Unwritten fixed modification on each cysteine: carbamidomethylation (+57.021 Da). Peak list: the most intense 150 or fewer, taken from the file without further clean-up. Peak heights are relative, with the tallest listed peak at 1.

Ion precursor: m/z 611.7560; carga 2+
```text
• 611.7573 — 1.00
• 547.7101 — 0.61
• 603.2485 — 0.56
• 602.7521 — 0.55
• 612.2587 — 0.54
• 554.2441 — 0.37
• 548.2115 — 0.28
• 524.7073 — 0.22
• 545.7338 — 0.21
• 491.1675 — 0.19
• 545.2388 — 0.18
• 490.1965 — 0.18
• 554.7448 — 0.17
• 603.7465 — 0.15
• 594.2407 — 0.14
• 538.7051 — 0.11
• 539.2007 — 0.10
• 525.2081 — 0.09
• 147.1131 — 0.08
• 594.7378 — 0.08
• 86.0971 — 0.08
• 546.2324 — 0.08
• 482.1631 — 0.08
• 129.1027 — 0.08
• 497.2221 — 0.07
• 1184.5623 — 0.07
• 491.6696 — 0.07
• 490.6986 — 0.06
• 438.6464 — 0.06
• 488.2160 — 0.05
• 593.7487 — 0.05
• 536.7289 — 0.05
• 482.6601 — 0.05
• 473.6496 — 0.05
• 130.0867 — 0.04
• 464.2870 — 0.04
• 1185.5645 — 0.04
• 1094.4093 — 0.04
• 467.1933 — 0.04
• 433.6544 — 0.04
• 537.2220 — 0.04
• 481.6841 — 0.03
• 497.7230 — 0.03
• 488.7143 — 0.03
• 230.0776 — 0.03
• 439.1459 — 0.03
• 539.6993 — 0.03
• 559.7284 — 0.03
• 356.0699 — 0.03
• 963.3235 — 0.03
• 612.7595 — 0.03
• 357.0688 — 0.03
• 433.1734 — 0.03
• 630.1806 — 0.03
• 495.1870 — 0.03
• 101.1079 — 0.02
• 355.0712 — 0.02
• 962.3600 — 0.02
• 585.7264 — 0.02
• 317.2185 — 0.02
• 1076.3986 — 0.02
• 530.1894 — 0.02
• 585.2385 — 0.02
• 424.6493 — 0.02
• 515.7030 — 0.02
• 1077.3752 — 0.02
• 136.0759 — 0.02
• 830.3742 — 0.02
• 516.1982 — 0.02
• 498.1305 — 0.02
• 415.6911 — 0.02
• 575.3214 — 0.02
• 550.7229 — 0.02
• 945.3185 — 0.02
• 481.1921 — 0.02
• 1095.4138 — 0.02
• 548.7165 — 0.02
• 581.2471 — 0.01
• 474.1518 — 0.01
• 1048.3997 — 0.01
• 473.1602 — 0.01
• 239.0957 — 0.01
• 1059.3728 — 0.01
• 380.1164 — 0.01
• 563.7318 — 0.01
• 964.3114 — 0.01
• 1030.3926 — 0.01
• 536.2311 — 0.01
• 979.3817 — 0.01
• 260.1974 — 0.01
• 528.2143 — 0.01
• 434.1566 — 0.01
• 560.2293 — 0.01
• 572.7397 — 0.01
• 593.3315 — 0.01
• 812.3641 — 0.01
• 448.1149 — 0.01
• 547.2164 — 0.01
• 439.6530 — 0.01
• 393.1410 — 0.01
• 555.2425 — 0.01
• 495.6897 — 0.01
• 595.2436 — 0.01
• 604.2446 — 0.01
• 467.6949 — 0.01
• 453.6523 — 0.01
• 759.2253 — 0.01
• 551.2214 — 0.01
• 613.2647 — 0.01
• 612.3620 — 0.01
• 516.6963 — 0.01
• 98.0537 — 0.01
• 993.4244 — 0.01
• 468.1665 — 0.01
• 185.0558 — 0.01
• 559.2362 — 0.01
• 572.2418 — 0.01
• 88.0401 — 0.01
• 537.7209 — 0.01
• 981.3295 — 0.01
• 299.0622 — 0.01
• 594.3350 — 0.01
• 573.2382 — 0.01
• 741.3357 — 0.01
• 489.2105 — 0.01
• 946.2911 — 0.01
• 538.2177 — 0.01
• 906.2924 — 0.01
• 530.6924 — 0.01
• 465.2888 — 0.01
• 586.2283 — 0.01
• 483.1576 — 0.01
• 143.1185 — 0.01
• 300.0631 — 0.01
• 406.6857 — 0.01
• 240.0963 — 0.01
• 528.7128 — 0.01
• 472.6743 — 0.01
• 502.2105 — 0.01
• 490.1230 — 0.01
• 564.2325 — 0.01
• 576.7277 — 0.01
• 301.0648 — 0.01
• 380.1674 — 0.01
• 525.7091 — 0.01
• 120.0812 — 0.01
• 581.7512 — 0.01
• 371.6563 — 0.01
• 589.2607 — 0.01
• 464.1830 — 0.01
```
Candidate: no confident match
Observed mass: 1221.497 Da

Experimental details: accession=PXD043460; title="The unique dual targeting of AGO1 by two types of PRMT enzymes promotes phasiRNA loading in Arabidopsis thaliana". Species: Arabidopsis thaliana. The sample: extract: in-gel trypsin digest. The peptides come from proteins digested with trypsin. Note that the instrument was Q Exactive.